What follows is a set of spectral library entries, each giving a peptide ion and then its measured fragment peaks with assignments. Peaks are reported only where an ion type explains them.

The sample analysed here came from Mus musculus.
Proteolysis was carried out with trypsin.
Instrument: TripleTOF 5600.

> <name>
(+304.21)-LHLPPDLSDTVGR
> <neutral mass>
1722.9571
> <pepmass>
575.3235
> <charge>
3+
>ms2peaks
• (110.071 710) immonium H
• (175.118 504) y1
• (418.296 999) b1
• (423.207 191) y8-NH3++
• (432.256 414) y4
• (555.356 201) b2
• (634.320 210) y6
• (747.400 393) y7
• (862.432 463) y8
• (959.481 635) y9
• (1056.522 309) y10
Posterior probability: 0.99

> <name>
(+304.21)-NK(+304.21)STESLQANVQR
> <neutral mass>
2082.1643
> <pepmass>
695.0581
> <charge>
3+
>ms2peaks
• (158.090 368) y1-NH3
• (175.118 900) y1
• (286.153 369) y2-NH3
• (305.212 244) cleaved tag
• (419.248 684) b1
• (516.298 323) y4
• (587.328 957) y5
• (698.355 385) y6-NH3
• (715.379 688) y6
• (828.474 389) y7
• (915.486 999) y8
• (920.581 280) b3-H2O
• (1026.530 263) y9-H2O
• (1044.549 657) y9
• (1127.573 323) y10-H2O
• (1145.604 448) y10
• (1232.630 713) y11
• (1237.721 244) b6-H2O
• (1255.692 369) b6
• (1664.910 289) y12
Posterior probability: 0.99

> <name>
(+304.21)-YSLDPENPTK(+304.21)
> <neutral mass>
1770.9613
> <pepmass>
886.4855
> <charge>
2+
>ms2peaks
• (342.130 164) int DPE
• (440.277 142) a1
• (451.314 753) y1
• (468.273 999) b1
• (527.320 142) a2
• (552.363 177) y2
• (555.307 213) b2
• (649.420 257) y3
• (668.387 258) b3
• (763.463 319) y4
• (783.429 999) b4
• (877.488 177) precursor-H2O++
• (989.564 715) y6
• (1009.505 177) b6
• (1104.585 214) y7
• (1123.556 541) b7
• (1304.625 142) b9-NH3
• (1321.673 213) b9
Posterior probability: 0.99

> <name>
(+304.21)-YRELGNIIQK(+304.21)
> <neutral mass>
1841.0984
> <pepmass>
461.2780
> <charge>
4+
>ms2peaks
• (136.073 608) immonium Y
• (305.211 448) cleaved tag
• (440.283 365) a1
• (451.313 948) y1
• (468.272 231) b1
• (519.287 999) b6++
• (562.350 364) y2-NH3
• (579.373 341) y2
• (736.386 181) b3-NH3
• (923.521 344) b5
• (1009.570 269) a6
• (1037.573 552) b6
• (1150.657 253) b7
Posterior probability: 0.99